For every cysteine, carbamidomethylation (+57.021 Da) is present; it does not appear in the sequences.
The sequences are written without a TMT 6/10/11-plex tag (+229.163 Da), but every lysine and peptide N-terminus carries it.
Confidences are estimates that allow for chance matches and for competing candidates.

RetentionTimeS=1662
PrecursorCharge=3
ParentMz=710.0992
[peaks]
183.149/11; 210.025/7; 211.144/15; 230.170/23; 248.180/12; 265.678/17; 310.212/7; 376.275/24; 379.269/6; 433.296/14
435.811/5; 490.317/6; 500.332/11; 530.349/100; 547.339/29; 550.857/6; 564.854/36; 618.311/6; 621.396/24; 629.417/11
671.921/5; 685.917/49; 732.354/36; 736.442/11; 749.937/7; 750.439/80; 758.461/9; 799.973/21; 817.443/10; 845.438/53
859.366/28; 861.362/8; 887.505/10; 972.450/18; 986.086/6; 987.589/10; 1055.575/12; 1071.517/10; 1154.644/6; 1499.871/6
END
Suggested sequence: KGIIEELEEVPGK
Conf.: 0.99
Mods: only the fixed ones
Chemical formula: C88[13C]12H169N18[15N]3O28
Theoretical neutral mass: 2127.2760 Da
Matched intensity: 58%
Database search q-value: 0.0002
Protein: Palmitoyltransferase PFA4 (PFA4, G0SCX0)
Residues: 397-409
Species: Chaetomium thermophilum
Observed mass: 2127.276 Da
Peak annotations:
* 230.170 = intact tag
* 265.678 = y3^2
* 376.275 = y1
* 379.269 = b3^2
* 433.296 = y2
* 435.811 = b4^2
* 500.332 = b5^2
* 530.349 = y3
* 564.854 = b6^2
* 621.396 = b7^2
* 629.417 = y4
* 685.917 = b8^2
* 750.439 = b9^2
* 758.461 = y5
* 799.973 = b10^2
* 887.505 = y6
* 1499.871 = b9

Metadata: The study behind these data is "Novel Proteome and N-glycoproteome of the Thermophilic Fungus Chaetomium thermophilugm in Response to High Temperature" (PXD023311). Species sampled: Thermochaetoides thermophila. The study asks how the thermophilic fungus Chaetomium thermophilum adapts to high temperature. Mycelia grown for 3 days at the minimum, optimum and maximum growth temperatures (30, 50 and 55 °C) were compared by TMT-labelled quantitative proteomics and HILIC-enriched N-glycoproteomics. Sample conditions: strain: CGMCC 3.17990; material: mycelium; medium: CCM medium; time: 3 days growth; temperature: 30, 50 and 55 °C mixed in one TMT set; fraction: 15. The digestion used trypsin. Instrument: Q Exactive Plus, HCD.